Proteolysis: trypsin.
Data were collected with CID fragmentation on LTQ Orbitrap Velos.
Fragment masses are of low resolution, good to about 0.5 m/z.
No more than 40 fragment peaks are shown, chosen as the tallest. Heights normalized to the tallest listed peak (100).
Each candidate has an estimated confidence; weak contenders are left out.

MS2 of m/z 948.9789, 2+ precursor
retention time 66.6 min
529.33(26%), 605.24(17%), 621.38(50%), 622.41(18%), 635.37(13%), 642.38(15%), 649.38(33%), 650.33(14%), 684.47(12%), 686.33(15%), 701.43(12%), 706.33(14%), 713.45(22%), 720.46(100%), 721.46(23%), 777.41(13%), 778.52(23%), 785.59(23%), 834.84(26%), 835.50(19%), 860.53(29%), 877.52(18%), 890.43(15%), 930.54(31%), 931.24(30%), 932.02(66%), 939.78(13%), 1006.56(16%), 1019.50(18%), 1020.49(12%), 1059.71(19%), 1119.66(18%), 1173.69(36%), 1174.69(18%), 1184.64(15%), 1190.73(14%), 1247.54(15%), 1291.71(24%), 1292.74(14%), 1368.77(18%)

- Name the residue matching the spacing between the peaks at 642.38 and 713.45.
  The gap equals 71.07 and corresponds to alanine (A), which has a residue mass of 71.04.

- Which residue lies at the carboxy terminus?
  Residue: arginine (R).

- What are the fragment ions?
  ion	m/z
y5	529.33
y6	642.38
y13++	684.47
b7-H2O	706.33
y7	713.45
y15++	785.59
y8	860.53
y9	931.24
b10-H2O	1019.50
y10	1059.71
y11	1173.69
y11 isotope	1174.69
b11	1184.64
b13	1368.77

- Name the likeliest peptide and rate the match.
  1. LDVSDGHNQAFALGTVPR (0.99)

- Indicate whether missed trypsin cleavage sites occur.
  None present.

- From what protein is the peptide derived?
  PEGA domain-containing protein (MXAN_5743, Q1D0E3), residues 337 to 354.

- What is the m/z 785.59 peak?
  That's y15++ at m/z 785.59, in other words the last 15 residues (SDGHNQAFALGTVPR), charge 2+.

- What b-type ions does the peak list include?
  b11 and b13.